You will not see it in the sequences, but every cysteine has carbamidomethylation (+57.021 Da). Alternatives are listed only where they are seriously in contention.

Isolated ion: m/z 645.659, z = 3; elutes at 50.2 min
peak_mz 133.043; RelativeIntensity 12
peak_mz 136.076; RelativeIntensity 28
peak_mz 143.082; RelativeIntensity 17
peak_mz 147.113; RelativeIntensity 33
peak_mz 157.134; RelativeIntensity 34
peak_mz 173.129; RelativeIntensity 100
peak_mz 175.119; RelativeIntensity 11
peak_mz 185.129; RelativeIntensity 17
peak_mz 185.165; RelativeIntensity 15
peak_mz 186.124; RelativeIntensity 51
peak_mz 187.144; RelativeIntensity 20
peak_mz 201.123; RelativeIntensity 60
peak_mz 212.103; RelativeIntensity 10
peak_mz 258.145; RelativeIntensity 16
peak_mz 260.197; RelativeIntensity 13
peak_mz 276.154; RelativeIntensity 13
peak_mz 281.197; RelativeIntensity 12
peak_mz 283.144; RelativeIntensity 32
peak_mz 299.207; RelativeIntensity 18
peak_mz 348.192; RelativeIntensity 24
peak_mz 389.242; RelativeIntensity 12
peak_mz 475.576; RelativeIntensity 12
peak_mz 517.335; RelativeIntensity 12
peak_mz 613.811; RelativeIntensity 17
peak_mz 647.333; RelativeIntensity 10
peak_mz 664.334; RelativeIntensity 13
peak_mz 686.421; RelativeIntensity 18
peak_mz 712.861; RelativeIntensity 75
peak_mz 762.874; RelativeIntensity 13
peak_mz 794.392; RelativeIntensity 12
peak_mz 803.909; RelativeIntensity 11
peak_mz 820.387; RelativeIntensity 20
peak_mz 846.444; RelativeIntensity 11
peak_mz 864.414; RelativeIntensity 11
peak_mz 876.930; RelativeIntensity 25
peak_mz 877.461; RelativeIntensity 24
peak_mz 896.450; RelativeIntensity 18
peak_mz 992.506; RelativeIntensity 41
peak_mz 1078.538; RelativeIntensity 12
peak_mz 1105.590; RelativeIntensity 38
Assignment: TVFYPTSGGQQHDTGVLK (strong, 90%)
Elemental formula: C86H131N23O28
Monoisotopic mass: 1933.9534 Da
Backbone bonds with an ion: 8 of 17
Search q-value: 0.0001
From protein: Alanine--tRNA ligase (GL50803_0096460, A8BWP7)
Stretches of unproven order: T1-V2, S7-D13, T14-V16
Labelled peaks:
a2: 173.13
y14++: 712.86
b2: 201.12
y1: 147.11
immonium Y: 136.08
b3: 348.19
y12++: 613.81
internal-TGV: 258.15
y2: 260.20
y13++: 664.33
y5: 517.34
y15++: 794.39

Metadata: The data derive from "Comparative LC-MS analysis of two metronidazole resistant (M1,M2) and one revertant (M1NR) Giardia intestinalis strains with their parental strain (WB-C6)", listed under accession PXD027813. The sample was prepared from Giardia lamblia ATCC 50803. Sample conditions: material: trophozoite cells; medium: TYI-S-33; strain: WB-C6; genotype: parental, metronidazole sensitive. Proteolysis: trypsin. Acquired on Q Exactive Plus with HCD.